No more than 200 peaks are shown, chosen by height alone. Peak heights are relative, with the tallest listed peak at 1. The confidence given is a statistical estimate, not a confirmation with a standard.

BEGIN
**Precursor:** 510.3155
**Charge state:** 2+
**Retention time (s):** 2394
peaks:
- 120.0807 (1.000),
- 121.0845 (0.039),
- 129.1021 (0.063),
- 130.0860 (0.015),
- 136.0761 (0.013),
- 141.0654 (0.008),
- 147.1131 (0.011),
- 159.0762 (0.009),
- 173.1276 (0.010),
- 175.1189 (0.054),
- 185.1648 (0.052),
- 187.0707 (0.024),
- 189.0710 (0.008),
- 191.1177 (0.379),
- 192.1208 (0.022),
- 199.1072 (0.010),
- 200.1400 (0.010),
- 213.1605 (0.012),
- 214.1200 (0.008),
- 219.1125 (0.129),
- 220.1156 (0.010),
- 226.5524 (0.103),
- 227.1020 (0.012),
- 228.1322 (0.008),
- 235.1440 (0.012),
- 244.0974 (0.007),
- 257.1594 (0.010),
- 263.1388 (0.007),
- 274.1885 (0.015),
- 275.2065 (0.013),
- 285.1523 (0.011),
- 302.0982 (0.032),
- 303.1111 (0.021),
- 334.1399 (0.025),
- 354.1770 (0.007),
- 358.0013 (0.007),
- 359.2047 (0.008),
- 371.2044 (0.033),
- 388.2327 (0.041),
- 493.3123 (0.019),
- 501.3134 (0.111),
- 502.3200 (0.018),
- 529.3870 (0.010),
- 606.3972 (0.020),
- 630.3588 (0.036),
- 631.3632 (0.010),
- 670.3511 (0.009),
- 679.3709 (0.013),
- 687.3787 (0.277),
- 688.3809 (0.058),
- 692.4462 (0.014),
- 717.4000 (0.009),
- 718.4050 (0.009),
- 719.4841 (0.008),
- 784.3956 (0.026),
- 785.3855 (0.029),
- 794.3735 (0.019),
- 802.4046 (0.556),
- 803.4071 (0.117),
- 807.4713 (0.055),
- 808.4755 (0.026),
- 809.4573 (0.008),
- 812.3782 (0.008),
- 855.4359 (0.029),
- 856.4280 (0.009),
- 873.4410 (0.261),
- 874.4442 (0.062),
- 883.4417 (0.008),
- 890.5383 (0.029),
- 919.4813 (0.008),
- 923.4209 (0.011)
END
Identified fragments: 147.1131 y1 +K; 529.3870 y4 +ILR; 692.4462 y5 +Y; 807.4713 y6 +D; 213.1605 b2 +VI; 129.1021 y1-H2O; 130.0860 y1-NH3; 185.1648 a2; 501.3134 precursor-H2O^2; 136.0761 Imm-Y; 808.4755 y6 13C
Sequence: VIDYILRK
Reliability: 90%
Modified residues: none
Monoisotopic mass: 1018.6175 Da
Bond coverage: 4 of 7
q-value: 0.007
From protein: CRISPR-associated protein, Cmr2 family (Ferpe_1536, H9UDL1)
Organism: Fervidobacterium pennivorans
Residues the ladder does not order: V1-I2, I5-R7
Probable second peptide in the scan: FADGEINVR, 2+, precursor 510.76. Ions: 175.1189 y1; 219.1125 b2; 274.1885 y2; 334.1399 b3; 388.2327 y3; 630.3588 y5; 687.3787 y6; 802.4046 y7; 873.4410 y8

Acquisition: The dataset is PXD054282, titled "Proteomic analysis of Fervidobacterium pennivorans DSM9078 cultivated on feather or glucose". organism=Fervidobacterium pennivorans DSM 9078. The sample: strain: DSM 9078; genome: CP003260. Digestion: trypsin. Instrument = Orbitrap Exploris 480.